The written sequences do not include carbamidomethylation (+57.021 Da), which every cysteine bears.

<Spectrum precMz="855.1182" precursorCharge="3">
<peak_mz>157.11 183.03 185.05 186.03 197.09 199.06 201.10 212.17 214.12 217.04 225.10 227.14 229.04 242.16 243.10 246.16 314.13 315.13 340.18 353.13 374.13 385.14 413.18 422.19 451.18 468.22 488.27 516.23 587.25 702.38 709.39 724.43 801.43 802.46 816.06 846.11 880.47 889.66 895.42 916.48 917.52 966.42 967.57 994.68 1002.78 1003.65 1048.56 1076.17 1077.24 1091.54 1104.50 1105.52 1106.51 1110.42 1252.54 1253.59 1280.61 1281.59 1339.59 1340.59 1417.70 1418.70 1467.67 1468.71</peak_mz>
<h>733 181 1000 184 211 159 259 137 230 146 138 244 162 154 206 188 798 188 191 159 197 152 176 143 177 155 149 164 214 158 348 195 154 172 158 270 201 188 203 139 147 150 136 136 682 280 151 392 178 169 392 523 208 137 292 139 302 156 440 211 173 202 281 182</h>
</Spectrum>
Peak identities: y2 = 212.17; y3 = 340.18; y4 = 468.22; y6 = 709.39; y8 = 895.42; y9 = 966.42; y12 = 1280.61; y13 = 1417.70; y16++ = 816.06; y17++ = 889.66; y19++ = 1002.78; y20++ = 1076.17; b2 = 185.05; b3 = 314.13; b4 = 413.18; b20++ = 1048.56; y4-NH3 = 451.18; y17-H2O++ = 880.47; b14-NH3 = 1467.67; a2 = 157.11; a4 = 385.14; y12 isotope = 1281.59; b14-NH3 isotope = 1468.71
Candidate sequences:
1. ALEVFPEFAAAHSNLASVLQQQGK(+8) | 99%
Elemental formula: C109[13C]6H179N29[15N]2O35
Calculated mass: 2562.3322 Da
Error: +0.2 ppm
Precursor neutral mass: 2562.333 Da

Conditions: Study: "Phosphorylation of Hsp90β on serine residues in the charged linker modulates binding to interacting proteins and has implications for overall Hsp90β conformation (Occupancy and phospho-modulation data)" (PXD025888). The biological source of the sample is Homo sapiens. The data come from Orbitrap Fusion. Fragment m/z values are accurate only to about 0.5.